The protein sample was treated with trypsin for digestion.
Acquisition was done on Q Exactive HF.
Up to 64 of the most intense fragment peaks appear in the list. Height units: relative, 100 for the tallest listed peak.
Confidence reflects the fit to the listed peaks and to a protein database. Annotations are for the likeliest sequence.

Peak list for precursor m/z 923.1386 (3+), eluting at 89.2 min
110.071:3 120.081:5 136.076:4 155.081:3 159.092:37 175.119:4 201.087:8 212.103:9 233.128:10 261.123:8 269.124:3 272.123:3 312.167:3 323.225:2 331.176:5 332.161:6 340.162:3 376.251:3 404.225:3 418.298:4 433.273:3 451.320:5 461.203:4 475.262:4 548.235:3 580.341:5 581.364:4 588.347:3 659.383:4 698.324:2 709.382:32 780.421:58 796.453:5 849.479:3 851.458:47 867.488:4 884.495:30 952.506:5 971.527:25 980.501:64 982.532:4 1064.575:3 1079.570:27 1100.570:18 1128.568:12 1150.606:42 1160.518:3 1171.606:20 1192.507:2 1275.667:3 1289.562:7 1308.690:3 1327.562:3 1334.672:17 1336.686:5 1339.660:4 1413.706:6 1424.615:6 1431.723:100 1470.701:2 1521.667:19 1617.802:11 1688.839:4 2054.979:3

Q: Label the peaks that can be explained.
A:
175.12 → y1
404.23 → y4
475.26 → y5
588.35 → y6
659.38 → y7
884.50 → y9
971.53 → y10
1100.57 → y11
1171.61 → y12
1334.67 → y13
1431.72 → y14
1617.80 → y15
1688.84 → y16
376.25 → b1
433.27 → b2
580.34 → b3
709.38 → b4
780.42 → b5
851.46 → b6
980.50 → b7
1079.57 → b8
1150.61 → b9
1336.69 → b10
1413.71 → y14-H2O
952.51 → a7
1308.69 → a10
201.09 → internal EA
233.13 → internal PY-CO
261.12 → internal PY
272.12 → internal EAA
332.16 → internal PYA
461.20 → internal PYAE
548.24 → internal PYAES
120.08 → immonium F
136.08 → immonium Y
159.09 → immonium W

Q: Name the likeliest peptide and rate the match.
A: (+304.21)-AGFEAAEVAWPYAESPQALASAAR
Estimated probability: 0.99
Other possibilities: n/a

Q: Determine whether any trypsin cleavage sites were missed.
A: No.

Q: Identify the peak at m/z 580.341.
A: Peak m/z 580.341 -> b3: the first 3 residues (AGF), charge 1+.

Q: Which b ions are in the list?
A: b1, b2, b3, b4, b5, b6, b7, b8, b9 and b10.

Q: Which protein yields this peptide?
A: Putative hydroxypyruvate isomerase (Hyi, F1LZJ4), residues 30 to 53.